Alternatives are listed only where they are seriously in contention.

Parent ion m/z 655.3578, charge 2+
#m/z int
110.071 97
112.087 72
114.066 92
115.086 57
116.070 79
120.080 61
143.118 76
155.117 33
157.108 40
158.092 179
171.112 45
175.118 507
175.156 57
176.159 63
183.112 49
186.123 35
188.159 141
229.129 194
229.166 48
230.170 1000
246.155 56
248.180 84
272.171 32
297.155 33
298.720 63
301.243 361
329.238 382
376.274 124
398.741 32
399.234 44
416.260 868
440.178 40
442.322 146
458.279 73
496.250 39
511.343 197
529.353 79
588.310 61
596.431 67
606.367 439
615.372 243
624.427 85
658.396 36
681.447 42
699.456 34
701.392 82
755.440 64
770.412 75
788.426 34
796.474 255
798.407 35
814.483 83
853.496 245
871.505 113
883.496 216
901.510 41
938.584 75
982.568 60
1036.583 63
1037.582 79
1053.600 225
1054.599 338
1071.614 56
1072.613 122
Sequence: (tmt)-VLS(ph)IGDGIAR [confident]
Theoretical neutral mass: 1308.7006 Da; Matched intensity: 64%; Cleavages seen: 7 of 9; Protein match: ATP synthase F(1) complex subunit alpha, mitochondrial (ATP5F1A, P25705)
Annotation: 112.087 is Imm-R-NH3, 143.118 is IG-CO internal, 157.108 is y1-H2O, 158.092 is y1-NH3, 171.112 is IG internal, 175.118 is y1, 229.129 is y2-NH3, 230.170 is intact tag, 246.155 is y2, 301.243 is a1, 329.238 is b1, 399.234 is y4-NH3, 416.260 is y4, 442.322 is b2, 511.343 is b3-H3PO4, 588.310 is y6, 606.367 is prec-H3PO4 2+, 624.427 is b4-H3PO4, 681.447 is b5-H3PO4, 701.392 is y7, 770.412 is y8-H3PO4, 796.474 is b6-H3PO4, 853.496 is b7-H3PO4, 883.496 is y9-H3PO4

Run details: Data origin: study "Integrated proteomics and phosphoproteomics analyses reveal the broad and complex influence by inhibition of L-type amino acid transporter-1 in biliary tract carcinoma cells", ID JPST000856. Species sampled: Homo sapiens. The sample: strain: KKU-213; material: biliary tract cancer cells; extract: IMAC phosphopeptide enrichment. Proteins were proteolysed with trypsin. Acquired on Q Exactive.